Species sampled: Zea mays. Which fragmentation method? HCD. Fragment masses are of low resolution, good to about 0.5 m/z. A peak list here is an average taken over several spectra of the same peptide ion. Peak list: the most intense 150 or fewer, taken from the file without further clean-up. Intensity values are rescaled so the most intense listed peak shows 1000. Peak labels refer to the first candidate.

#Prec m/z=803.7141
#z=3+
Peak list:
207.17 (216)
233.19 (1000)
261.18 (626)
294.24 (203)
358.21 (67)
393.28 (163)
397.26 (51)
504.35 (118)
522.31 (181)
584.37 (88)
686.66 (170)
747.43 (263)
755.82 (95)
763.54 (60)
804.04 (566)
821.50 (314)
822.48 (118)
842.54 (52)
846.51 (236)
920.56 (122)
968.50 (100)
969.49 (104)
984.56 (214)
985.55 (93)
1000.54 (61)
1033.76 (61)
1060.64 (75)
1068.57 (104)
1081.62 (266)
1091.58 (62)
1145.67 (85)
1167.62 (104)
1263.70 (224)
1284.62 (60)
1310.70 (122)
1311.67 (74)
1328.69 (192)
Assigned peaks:
- 294.24: y(2) +M(+15.99)K
- 393.28: y(3) +V
- 522.31: y(4) +E
- 821.50: y(7) +AEV
- 984.56: y(8) +Y
- 1081.62: y(9) +P
- 261.18: b(2) +FL
- 1328.69: b(13)
- 504.35: y(4)-H2O
- 1310.70: b(13)-H2O
- 233.19: a(2)
- 822.48: y(7) iso1
- 985.55: y(8) iso1
- 1311.67: b(13)-H2O iso1
Leading candidate: FLVADGSHVDADTPYAEVEVM(+15.99)K
How sure: probable
Mods: oxidation on M21; Formula: C106H161N25O37S; Matched intensity: 55%; Residues the ladder does not order: F1-L2, V3-T13, A16-V18, M21-K22